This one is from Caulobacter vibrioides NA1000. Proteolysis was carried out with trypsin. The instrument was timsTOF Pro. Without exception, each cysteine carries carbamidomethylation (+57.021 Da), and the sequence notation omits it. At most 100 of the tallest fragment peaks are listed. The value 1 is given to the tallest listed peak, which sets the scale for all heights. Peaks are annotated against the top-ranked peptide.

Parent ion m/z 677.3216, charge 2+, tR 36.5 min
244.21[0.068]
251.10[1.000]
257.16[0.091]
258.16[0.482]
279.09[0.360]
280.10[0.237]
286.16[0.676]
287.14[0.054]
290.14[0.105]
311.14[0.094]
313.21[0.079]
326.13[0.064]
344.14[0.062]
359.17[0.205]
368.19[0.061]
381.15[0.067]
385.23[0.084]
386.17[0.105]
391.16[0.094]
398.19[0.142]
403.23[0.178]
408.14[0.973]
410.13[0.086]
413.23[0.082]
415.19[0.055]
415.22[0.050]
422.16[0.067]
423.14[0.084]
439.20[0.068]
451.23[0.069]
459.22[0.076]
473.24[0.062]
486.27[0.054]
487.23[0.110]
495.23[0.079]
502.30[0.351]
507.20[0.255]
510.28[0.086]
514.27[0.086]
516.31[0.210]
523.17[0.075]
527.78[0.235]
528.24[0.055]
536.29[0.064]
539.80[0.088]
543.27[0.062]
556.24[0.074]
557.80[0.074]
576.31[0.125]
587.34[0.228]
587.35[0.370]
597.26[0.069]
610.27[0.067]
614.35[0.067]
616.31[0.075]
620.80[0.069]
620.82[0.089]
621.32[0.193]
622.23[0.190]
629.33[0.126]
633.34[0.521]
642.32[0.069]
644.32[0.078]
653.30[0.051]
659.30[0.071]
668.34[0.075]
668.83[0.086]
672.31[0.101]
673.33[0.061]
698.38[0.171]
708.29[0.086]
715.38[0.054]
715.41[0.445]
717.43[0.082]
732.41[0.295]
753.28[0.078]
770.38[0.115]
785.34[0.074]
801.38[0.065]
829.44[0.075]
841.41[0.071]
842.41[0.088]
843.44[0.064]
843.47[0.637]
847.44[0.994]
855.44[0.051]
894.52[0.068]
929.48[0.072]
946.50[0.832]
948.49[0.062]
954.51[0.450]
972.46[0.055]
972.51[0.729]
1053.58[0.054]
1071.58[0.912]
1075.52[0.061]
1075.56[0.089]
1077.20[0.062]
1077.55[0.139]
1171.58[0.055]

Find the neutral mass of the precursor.
1352.629 Da, where the mass equals 2 times (m/z − 1.00728).

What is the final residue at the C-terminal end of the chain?
The residue is lysine (K).

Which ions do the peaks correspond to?
mz,ion
502.30,y4
633.34,y5 +M
732.41,y6 +V
847.44,y7 +D
946.50,y8 +V
1075.56,y9 +E
279.09,b2 +DY
408.14,b3 +E
507.20,b4 +V
622.23,b5 +D
257.16,y2-H2O
616.31,y5-NH3
715.38,y6-NH3
829.44,y7-H2O
415.22,y7-H2O++
929.48,y8-NH3
251.10,a2
326.13,int. EVD-H2O
344.14,int. EVD
359.17,int. MNL
487.23,int. MNLQ

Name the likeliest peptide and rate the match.
DYEVDVMNLQK [very strong, 99%]

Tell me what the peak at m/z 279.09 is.
The annotation at m/z 279.09 is b2, which stands for the first 2 residues (DY), charge 1+.

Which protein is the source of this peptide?
Thioredoxin reductase (CCNA_03013, A0A0H3CAI8), residues 278 to 288.